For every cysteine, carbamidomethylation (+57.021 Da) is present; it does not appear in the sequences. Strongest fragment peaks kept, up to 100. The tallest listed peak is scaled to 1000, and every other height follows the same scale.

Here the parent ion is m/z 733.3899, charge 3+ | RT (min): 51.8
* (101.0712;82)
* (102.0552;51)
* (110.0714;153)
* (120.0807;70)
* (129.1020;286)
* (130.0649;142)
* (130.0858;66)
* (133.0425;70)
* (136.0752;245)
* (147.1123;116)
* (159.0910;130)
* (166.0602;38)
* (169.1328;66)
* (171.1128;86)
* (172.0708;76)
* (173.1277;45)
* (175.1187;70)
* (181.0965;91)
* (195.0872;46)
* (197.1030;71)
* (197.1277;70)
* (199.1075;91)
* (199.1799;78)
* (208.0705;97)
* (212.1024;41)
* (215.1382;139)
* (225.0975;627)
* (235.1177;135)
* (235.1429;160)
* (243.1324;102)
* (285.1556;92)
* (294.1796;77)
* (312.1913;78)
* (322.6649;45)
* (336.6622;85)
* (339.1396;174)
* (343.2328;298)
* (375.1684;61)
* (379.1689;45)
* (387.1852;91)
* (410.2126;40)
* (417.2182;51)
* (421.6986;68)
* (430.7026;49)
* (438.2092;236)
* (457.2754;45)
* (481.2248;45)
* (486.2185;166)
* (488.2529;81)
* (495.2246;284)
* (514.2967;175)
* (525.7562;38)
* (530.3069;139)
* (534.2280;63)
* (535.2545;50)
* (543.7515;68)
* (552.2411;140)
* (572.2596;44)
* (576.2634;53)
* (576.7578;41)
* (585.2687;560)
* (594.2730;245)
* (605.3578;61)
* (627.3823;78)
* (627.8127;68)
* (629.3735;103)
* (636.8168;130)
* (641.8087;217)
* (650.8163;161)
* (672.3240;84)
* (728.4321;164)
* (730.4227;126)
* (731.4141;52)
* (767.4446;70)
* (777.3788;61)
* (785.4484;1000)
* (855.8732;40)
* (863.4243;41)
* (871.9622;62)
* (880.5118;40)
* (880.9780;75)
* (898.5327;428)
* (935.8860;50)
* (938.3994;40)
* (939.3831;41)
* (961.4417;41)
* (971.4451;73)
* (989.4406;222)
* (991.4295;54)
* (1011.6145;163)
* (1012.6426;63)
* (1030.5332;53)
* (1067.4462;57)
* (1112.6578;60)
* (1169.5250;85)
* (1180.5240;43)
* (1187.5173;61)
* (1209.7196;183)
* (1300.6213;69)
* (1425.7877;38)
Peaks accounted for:
y1 147.1123
y3 343.2328
y4 457.2754
y5 514.2967
y6 627.3823
y7 728.4321
y8 785.4484
y9 898.5327
y10 1011.6145
y11 1112.6578
y12 1209.7196
y12 2+ 605.3578
y14 1425.7877
y17 2+ 880.9780
b2 225.0975
b3 339.1396
b4 438.2092
b5 535.2545
b6 672.3240
b6 2+ 336.6622
b7 2+ 387.1852
b8 2+ 430.7026
b9 989.4406
b9 2+ 495.2246
b10 2+ 543.7515
b11 2+ 594.2730
b12 1300.6213
b12 2+ 650.8163
y1-H2O 129.1020
y1-NH3 130.0858
y8-H2O 767.4446
y9-H2O 880.5118
b8-H2O 2+ 421.6986
b9-H2O 2+ 486.2185
b11-H2O 1169.5250
b11-H2O 2+ 585.2687
b12-H2O 2+ 641.8087
b15-H2O 2+ 777.3788
a2 197.1030
a4 410.2126
a9 961.4417
int. VP-CO 169.1328
int. IG 171.1128
int. GN 172.0708
int. PT-H2O 181.0965
int. VP 197.1277
int. PT 199.1075
int. NP 212.1024
int. TL 215.1382
int. PH 235.1177
int. LGN 285.1556
int. PTL-H2O 294.1796
int. PTL 312.1913
int. PHTSE 552.2411
immonium E 102.0552
immonium H 110.0714
Peptide call: SHNVPHTSEPTLIGTLGNPVK
Certainty: almost certain, 99%
Alternative assignments: none
Modified residues: none; Monoisotopic mass: 2197.1491 Da; Precursor error: -0.6 ppm; Bonds covered: 18 of 20; Protein: Dynein axonemal heavy chain 1 (DNAH1, Q9P2D7); Position in protein: 3182-3202; Species: Homo sapiens; Residues whose order the peaks leave open: S1-H2, P19-V20

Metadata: The sample was obtained from Homo sapiens. Recorded for this sample: material: ejaculated spermatozoa. Digest: trypsin. Fragmentation mode: HCD.